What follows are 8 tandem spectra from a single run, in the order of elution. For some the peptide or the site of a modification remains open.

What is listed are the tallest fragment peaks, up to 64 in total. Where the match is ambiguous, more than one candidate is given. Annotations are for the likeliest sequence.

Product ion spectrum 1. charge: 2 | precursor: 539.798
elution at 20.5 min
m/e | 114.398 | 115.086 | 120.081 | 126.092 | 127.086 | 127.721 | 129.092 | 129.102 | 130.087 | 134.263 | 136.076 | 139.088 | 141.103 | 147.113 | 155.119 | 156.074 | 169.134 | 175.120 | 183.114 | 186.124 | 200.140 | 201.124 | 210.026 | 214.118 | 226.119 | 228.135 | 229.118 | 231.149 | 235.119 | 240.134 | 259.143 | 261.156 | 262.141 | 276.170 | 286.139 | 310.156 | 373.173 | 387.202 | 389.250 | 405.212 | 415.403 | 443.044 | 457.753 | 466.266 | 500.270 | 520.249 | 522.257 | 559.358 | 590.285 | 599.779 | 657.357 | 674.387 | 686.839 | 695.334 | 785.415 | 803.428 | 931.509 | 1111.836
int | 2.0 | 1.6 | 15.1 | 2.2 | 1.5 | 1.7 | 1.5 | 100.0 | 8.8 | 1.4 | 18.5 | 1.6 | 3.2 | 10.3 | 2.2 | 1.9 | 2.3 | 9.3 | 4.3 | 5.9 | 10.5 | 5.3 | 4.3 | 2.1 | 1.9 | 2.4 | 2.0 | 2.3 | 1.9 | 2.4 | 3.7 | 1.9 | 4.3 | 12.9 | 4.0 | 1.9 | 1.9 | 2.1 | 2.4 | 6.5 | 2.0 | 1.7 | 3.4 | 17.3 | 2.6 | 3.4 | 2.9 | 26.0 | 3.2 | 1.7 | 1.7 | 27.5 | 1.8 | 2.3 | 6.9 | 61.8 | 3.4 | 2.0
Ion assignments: y1 = 175.120 | y3 = 389.250 | y5 = 559.358 | y6 = 674.387 | y8 = 931.509 | y8 2+ = 466.266 | b2 = 276.170 | b3 = 405.212 | b4 = 520.249 | b7 = 803.428 | y6-NH3 = 657.357 | y8-NH3 2+ = 457.753 | b2-NH3 = 259.143 | b3-H2O = 387.202 | b7-H2O = 785.415 | internal-N(deam)GL = 286.139 | internal-KEN(deam) = 373.173 | imm F = 120.081
Peptide candidates:
1. FKEN(deam)GLITR (99%)
Intensity explained: 47%
Observed mass: 1077.581 Da

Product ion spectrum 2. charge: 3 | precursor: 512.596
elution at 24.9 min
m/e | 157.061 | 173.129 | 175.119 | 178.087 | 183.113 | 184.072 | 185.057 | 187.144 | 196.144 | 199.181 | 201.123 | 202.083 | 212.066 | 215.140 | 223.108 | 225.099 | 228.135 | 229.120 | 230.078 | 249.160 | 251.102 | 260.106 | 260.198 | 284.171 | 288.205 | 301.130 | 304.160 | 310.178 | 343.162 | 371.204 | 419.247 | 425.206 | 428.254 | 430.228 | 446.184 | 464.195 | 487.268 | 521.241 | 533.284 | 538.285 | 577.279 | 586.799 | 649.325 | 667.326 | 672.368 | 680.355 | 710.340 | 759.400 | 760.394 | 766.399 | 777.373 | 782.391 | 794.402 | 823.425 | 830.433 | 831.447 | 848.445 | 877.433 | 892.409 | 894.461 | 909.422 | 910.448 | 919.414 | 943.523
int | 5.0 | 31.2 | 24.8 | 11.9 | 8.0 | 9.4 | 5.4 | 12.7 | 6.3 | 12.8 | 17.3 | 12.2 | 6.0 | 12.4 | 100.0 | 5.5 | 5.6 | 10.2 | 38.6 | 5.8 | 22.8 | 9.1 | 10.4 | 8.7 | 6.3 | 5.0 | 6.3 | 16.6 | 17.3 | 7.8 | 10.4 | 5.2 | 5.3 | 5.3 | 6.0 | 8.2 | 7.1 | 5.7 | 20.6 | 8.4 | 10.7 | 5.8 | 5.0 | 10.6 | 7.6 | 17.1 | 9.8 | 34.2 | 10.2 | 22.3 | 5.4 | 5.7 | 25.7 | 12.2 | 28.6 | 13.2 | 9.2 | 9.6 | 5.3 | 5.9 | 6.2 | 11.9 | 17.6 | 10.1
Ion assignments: y2 = 284.171 | y3 = 371.204 | y6 = 672.368 | y7 = 759.400 | y8 = 830.433 | y9 = 943.523 | y11 2+ = 586.799 | b2 = 251.102 | b7 = 777.373 | a2 = 223.108 | internal-LN(deam)N = 343.162
Peptide candidates:
1. SYLN(deam)NLASSTLSHK (55%)
2. SYLNN(deam)LASSTLSHK (45%)
The peaks do not settle the modification site.
Observed mass: 1534.766 Da

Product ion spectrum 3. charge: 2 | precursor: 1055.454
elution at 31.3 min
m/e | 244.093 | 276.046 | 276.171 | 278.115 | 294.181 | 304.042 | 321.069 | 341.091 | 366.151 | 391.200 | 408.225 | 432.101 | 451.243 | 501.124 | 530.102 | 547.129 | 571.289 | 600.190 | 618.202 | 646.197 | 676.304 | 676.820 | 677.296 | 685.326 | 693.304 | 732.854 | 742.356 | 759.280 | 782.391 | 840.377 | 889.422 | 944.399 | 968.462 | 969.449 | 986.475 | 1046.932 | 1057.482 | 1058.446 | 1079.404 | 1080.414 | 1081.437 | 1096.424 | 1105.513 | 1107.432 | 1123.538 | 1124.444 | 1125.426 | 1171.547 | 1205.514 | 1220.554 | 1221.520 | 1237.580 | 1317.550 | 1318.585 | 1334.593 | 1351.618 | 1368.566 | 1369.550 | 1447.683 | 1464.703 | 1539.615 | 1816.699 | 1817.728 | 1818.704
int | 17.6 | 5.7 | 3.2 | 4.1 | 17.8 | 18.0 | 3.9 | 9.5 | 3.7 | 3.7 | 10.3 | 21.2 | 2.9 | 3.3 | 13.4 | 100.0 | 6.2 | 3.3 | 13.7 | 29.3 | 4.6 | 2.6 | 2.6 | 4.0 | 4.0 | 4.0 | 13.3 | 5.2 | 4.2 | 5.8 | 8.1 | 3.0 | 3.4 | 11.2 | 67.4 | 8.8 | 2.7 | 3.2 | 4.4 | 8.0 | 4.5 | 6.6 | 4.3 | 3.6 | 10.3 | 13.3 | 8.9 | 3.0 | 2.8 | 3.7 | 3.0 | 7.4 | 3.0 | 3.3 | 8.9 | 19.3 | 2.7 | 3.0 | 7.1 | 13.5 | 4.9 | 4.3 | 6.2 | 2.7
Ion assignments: y2 = 294.181 | y3 = 408.225 | y4 = 571.289 | y5 = 685.326 | y6 = 742.356 | y7 = 889.422 | y8 = 986.475 | y9 = 1123.538 | y10 = 1237.580 | y11 = 1351.618 | y12 = 1464.703 | y12 2+ = 732.854 | y13 2+ = 782.391 | b2 = 321.069 | b3 = 432.101 | b4 = 547.129 | b5 = 646.197 | b6 = 759.280 | b13 = 1539.615 | y2-H2O = 276.171 | y3-NH3 = 391.200 | y8-NH3 = 969.449 | y10-NH3 = 1220.554 | y11-NH3 = 1334.593 | y12-NH3 = 1447.683 | b4-NH3 = 530.102 | a5 = 618.202 | precursor-NH3 2+ = 1046.932 | internal-NY = 278.115 | internal-NNH = 366.151 | internal-PFGNYN = 693.304
Peptide candidates:
1. C(cam)C(cam)Q(-nh3)DVINNHPFGNYNFK (75%)
Observed mass: 2108.893 Da

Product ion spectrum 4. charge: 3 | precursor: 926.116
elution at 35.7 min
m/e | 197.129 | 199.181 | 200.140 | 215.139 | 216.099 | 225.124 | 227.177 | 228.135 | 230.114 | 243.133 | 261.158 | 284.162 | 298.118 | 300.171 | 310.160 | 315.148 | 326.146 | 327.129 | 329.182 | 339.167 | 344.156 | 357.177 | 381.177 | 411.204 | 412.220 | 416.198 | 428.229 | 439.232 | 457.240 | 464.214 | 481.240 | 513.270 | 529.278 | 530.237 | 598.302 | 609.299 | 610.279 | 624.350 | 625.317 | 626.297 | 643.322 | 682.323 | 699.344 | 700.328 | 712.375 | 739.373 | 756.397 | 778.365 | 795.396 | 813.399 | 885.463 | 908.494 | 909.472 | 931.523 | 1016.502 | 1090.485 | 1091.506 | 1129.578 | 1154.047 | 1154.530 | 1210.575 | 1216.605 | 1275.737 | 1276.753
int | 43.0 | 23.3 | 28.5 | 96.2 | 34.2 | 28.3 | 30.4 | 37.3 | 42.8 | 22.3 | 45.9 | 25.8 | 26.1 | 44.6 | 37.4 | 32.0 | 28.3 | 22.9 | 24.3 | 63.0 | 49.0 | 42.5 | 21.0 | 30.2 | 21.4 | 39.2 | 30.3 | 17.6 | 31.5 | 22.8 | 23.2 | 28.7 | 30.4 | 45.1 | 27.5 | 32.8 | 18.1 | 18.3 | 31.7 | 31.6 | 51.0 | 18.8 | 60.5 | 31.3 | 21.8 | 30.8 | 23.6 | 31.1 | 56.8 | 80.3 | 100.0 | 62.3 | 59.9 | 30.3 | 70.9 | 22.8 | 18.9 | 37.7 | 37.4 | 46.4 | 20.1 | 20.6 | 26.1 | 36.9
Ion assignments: y2 = 261.158 | y6 = 885.463 | y7 = 1016.502 | y8 = 1129.578 | y9 = 1216.605 | y18 2+ = 1154.047 | y19 2+ = 1210.575 | b2 = 243.133 | b3 = 357.177 | b2-H2O = 225.124 | b3-H2O = 339.167 | a2 = 215.139 | a3 = 329.182 | internal-LMGN = 416.198 | internal-DKVN = 457.240 | internal-GNK(bio)V = 625.317
Peptide candidates:
1. EINLDEEFDKVNNSLMGNK(bio)VNK (40%)
Observed mass: 2775.326 Da

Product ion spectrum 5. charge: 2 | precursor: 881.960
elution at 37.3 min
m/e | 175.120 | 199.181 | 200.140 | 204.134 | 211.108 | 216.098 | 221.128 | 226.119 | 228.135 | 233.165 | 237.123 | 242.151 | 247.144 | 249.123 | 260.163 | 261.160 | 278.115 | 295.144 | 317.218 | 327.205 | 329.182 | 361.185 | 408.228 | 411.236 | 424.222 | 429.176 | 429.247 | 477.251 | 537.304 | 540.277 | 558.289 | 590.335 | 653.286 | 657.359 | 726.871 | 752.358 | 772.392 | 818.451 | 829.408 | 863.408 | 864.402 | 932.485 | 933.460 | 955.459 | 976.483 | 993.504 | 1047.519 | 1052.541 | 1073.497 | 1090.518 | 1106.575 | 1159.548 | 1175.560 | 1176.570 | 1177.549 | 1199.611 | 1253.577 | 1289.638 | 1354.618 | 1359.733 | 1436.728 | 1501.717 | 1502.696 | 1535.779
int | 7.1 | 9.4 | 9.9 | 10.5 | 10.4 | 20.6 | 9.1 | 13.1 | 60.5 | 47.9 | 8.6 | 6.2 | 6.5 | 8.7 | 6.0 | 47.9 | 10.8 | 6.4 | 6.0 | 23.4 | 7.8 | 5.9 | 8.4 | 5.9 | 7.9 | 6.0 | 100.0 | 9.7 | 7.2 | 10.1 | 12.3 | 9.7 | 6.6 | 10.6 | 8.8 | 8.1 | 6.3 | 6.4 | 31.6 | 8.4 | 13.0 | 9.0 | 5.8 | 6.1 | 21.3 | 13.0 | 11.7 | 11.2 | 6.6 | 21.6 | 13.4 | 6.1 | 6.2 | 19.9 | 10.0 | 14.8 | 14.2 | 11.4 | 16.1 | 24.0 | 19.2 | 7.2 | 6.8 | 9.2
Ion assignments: y3 = 317.218 | y4 = 477.251 | y5 = 590.335 | y7 = 818.451 | y8 = 932.485 | y9 = 1047.519 | y10 = 1176.570 | y11 = 1289.638 | y12 = 1436.728 | y13 = 1535.779 | b2 = 228.135 | b3 = 327.205 | y10-NH3 = 1159.548 | b2-NH3 = 211.108 | a2 = 200.140
Peptide candidates:
1. VQVFIEN(deam)NDILC(cam)GLK (55%)
2. VQVFIENN(deam)DILC(cam)GLK (45%)
The peaks do not settle the modification site.
Observed mass: 1761.905 Da

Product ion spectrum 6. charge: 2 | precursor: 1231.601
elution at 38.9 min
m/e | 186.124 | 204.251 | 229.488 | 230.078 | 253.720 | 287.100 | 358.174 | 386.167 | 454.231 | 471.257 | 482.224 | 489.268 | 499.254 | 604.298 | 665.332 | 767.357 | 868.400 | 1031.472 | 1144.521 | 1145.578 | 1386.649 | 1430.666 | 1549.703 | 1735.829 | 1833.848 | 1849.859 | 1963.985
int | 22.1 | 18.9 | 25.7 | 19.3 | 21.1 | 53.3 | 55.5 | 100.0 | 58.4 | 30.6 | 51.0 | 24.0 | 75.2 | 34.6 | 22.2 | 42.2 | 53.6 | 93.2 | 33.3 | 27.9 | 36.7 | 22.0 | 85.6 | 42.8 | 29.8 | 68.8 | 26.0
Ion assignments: y4 = 489.268 | y5 = 604.298 | y6 = 767.357 | y7 = 868.400 | y8 = 1031.472 | y11 = 1386.649 | y12 = 1549.703 | y14 = 1735.829 | y15 = 1849.859 | b3 = 287.100 | b4 = 386.167 | b5 = 499.254 | y4-H2O = 471.257 | b5-NH3 = 482.224 | a4 = 358.174 | internal-DN = 230.078
Peptide candidates:
1. GDNVLINSVYNQIYTYDNEVK via the M+1 peak (99%)
Intensity explained: 74%
Observed mass: 2461.187 Da (M+1 peak)

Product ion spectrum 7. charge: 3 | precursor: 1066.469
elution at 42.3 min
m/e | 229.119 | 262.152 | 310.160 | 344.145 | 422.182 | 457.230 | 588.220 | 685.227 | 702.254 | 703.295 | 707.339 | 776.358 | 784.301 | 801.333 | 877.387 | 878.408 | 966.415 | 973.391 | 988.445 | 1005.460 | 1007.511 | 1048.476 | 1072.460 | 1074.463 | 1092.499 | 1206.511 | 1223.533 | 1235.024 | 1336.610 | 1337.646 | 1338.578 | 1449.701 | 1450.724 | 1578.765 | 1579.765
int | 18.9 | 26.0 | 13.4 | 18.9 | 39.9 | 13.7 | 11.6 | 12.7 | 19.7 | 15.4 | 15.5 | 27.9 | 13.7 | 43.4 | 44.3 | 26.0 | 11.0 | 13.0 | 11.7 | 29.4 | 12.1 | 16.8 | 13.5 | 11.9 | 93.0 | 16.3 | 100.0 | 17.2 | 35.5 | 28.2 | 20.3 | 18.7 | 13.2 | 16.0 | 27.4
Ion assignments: y2 = 262.152 | y3 = 422.182 | y4 = 776.358 | y5 = 877.387 | y6 = 1005.460 | y7 = 1092.499 | y8 = 1223.533 | y9 = 1336.610 | y10 = 1449.701 | y11 = 1578.765 | b2 = 229.119 | b3 = 344.145 | b5 = 588.220 | b6 = 702.254 | b7 = 801.333 | b9 = 973.391 | b10 = 1072.460 | y6-NH3 = 988.445 | y7-H2O = 1074.463 | y8-NH3 = 1206.511 | b6-NH3 = 685.227 | b7-NH3 = 784.301 | internal-DVEL = 457.230 | internal-TK(bio)C(cam)S = 703.295 | y11 iso1 = 1579.765
Peptide candidates:
1. DLDDENVGDVSMDDVELIMSQTK(bio)C(cam)SR (90%)
Intensity explained: 80%
Observed mass: 3196.385 Da

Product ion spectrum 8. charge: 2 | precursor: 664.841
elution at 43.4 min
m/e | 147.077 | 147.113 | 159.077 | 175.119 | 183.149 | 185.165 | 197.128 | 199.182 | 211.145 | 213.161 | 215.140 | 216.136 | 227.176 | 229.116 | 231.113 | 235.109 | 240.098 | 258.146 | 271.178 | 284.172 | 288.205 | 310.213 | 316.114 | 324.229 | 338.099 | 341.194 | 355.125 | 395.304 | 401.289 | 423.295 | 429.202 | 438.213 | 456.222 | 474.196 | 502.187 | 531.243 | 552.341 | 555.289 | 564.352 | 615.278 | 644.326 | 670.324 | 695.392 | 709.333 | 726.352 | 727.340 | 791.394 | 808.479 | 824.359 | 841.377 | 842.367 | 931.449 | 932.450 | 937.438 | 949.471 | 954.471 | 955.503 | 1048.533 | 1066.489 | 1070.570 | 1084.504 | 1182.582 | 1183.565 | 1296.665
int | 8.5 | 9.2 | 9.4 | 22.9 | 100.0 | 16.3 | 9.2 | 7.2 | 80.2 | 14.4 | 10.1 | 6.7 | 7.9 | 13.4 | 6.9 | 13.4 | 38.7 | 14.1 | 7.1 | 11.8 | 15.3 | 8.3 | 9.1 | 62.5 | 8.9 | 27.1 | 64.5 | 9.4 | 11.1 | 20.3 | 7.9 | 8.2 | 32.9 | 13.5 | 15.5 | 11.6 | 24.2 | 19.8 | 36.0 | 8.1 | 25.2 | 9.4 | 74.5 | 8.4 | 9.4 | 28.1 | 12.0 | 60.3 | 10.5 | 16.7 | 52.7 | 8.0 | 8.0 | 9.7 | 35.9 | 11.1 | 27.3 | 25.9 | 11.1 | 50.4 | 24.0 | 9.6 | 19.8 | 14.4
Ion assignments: y1 = 175.119 | y2 = 288.205 | y3 = 401.289 | y4 = 564.352 | y5 = 695.392 | y6 = 808.479 | y8 = 1070.570 | y2-NH3 = 271.178 | b2-H2O = 240.098 | b3-H2O = 355.125 | b5-H2O = 615.278
Peptide candidates:
1. EQDFLMYILR via the M+1 peak (99%)
Intensity explained: 28%
Observed mass: 1327.667 Da (M+1 peak)

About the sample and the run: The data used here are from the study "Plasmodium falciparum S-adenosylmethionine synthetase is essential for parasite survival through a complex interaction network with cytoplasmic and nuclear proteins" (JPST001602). Sample conditions: organism: Plasmodium falciparum; strain: NF54; extract: streptavidin pull-down of biotinylated proteins; method: nanoLC-MS/MS Orbitrap Exploris 480 DDA positive mode. Proteins were subjected to digestion with trypsin. The technique used to fragment the peptides was HCD.